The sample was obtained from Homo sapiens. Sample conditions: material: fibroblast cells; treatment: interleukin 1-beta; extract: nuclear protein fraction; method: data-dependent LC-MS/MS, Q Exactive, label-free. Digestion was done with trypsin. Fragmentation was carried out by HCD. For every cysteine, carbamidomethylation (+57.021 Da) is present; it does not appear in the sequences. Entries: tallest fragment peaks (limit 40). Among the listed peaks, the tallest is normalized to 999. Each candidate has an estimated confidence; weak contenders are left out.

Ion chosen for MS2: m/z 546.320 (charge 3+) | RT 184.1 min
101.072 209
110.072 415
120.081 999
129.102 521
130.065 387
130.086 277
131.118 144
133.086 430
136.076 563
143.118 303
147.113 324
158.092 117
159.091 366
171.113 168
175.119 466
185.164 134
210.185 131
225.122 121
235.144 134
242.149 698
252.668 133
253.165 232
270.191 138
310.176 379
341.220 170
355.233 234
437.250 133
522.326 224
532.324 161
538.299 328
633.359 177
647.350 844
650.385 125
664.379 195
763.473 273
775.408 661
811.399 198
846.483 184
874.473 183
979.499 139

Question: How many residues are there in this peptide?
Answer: Residue count: 13.

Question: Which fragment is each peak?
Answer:
y1	147.113
y2	310.176
y4	522.326
y5	650.385
y6	763.473
b2	270.191
b4	532.324
b5	647.350
b6	775.408
b7	874.473
y1-H2O	129.102
y1-NH3	130.086
y5-NH3	633.359
b2-NH3	253.165
a7	846.483
int(QVL)	341.220
int(LQL)	355.233
imm. Q	101.072
imm. Y	136.076

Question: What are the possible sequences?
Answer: LRYVDQVLQLVYK
Confidence in the match: confident
Other candidates: none

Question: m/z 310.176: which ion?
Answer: Peak m/z 310.176 -> y2: the last 2 residues (YK), charge 1+.

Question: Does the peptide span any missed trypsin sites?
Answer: The peptide has 1, after R2.